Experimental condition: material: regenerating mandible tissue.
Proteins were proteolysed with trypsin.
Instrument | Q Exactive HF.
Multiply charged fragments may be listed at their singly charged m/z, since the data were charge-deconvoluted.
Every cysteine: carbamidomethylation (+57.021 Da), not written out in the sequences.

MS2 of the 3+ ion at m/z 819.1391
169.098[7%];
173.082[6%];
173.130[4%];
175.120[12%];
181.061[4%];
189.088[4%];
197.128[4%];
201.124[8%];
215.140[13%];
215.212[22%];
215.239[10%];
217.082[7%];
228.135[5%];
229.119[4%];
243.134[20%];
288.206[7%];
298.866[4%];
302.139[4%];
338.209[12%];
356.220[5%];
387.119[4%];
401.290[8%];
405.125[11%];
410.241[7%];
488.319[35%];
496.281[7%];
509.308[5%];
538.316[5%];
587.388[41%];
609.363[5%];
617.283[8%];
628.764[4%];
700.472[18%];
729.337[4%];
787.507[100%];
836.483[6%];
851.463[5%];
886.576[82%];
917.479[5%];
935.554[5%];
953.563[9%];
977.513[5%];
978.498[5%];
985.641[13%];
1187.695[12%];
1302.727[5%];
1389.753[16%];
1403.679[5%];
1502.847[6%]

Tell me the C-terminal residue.
Arginine (R)

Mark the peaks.
* 175.12 = y1+ +R
* 288.21 = y2+ +L
* 401.29 = y3+ +L
* 488.32 = y4+ +S
* 587.39 = y5+ +V
* 700.47 = y6+ +L
* 787.51 = y7+ +S
* 886.58 = y8+ +V
* 985.64 = y9+ +V
* 1187.70 = y11+ +SD
* 1302.73 = y12+ +D
* 1389.75 = y13+ +S
* 1502.85 = y14+ +L
* 243.13 = b2+ +EL
* 356.22 = b3+ +L
* 953.56 = b10+
* 338.21 = b3-H2O+
* 496.28 = b5-H2O+
* 609.36 = b6-H2O+
* 836.48 = b9-H2O+
* 935.55 = b10-H2O+
* 215.14 = a2+
* 173.13 = internal SI-CO
* 201.12 = internal SI
* 228.14 = internal IGG
* 405.13 = internal SDSD

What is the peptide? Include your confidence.
ELLASIGGLVLSDSDVVSLVSLLR 0.99

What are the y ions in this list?
y1, y2, y3, y4, y5, y6, y7, y8, y9, y11, y12, y13 and y14.

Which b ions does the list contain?
b2, b3 and b10.